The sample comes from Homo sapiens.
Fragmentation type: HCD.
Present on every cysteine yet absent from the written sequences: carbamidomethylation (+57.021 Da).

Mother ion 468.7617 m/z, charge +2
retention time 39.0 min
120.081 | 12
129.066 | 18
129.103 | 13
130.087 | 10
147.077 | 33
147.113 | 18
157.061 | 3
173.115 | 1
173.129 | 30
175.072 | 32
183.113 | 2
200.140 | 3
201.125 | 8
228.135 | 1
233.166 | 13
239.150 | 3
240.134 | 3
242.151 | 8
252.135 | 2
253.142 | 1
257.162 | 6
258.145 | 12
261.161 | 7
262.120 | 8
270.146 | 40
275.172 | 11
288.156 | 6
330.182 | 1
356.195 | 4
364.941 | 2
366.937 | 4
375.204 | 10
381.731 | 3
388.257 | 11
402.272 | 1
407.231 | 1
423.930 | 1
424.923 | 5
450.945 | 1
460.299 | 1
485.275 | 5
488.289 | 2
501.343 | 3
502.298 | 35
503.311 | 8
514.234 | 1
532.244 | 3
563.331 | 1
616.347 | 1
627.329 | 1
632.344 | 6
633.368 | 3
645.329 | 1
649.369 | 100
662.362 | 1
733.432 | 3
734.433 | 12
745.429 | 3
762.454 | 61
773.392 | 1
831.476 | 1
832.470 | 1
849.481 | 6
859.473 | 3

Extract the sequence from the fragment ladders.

The precursor appears at m/z 468.7617 with charge 2+; its neutral mass is 935.509 Da.

Start at 19.018 (water plus a proton) and follow the y series from the C-terminus:
y1 147.113: +128.095 = K
y2 275.172: +128.059 = Q
y3 388.257: +113.085 = L/I
y4 502.298: +114.041 = N
y5 649.369: +147.071 = F
y6 762.454: +113.085 = L/I
y7 849.481: +87.027 = S
Last y ion to whole peptide (MH+): 87.04 = S

Reading the b ions from the N-terminus, with a proton (1.007) as the start:
b2 175.072: +174.065 = a gap consistent with S + S
b3 288.156: +113.084 = L/I

We match the spectrum to SSLFNLQK, calculated mass 935.508 Da. The masses do not tell L from I, so that choice is not read from the ladders.

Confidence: 99%
Assigned peaks:
120.081 → imm(F)
129.103 → y1-H2O
130.087 → y1-NH3
147.077 → a2
147.113 → y1
157.061 → b2-H2O
173.129 → int SL-CO
175.072 → b2
183.113 → int SL-H2O
200.140 → int NL-CO
201.125 → int SL
228.135 → int NL
233.166 → int LF-CO
242.151 → int LQ
257.162 → y2-H2O
258.145 → y2-NH3
261.161 → int LF
262.120 → int FN
270.146 → b3-H2O
275.172 → y2
288.156 → b3
356.195 → int NLQ
375.204 → int LFN
381.731 → y6^2
388.257 → y3
485.275 → y4-NH3
488.289 → int LFNL
502.298 → y4
532.244 → b5-NH3
632.344 → y5-NH3
645.329 → b6-NH3
649.369 → y5
745.429 → y6-NH3
762.454 → y6
773.392 → b7-NH3
831.476 → y7-H2O
849.481 → y7